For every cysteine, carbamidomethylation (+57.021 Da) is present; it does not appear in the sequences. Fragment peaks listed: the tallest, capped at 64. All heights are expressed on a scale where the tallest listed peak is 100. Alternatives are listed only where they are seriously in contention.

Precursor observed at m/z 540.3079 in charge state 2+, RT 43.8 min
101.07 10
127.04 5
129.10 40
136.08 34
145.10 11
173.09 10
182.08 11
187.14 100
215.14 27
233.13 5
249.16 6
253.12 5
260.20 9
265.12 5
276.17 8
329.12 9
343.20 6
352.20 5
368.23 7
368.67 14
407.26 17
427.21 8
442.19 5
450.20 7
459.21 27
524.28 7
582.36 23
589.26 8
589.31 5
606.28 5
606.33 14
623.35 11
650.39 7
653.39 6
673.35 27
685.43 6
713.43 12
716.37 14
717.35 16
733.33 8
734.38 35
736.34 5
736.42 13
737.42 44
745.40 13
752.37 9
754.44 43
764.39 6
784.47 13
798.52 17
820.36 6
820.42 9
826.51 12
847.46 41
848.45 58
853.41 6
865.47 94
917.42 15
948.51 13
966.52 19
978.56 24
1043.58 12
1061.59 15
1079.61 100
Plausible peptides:
#1 TLQSKDFKL: confident
Mods: none
Calculated mass: 1078.6023 Da
Share of listed intensity explained: 50%
Order taken from the database: K5-D6
Fragment ions: immonium Q at 101.07, a2 at 187.14, b2 at 215.14, y2 at 260.20, internal FK at 276.17, b3 at 343.20, y3 at 407.26, y5 at 650.39, b6 at 673.35, y6 at 737.42, b7 at 820.42, y7-H2O at 847.46, y7-NH3 at 848.45, y7 at 865.47, b8 at 948.51, y8 at 978.56, prec at 1079.61
Another precursor seems to contribute: YPSPHAVM(+15.99)Y [z=2] - y1 at 182.08, y2 at 329.12, y6 at 733.33, b7 at 752.37, y7 at 820.36, y8 at 917.42

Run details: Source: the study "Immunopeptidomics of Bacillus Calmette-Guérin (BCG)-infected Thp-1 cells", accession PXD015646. Recorded for this sample: organism: Homo sapiens infected with Mycobacterium bovis BCG; strain: THP-1; material: macrophage-like cells (PMA-differentiated); treatment: infection with BCG-GFP; extract: HLA class I-bound peptides (W6/32 immunoprecipitation); fraction: pooled odd HPLC fractions. Digestion protocol: none (no protease). The instrument was Orbitrap Fusion Lumos.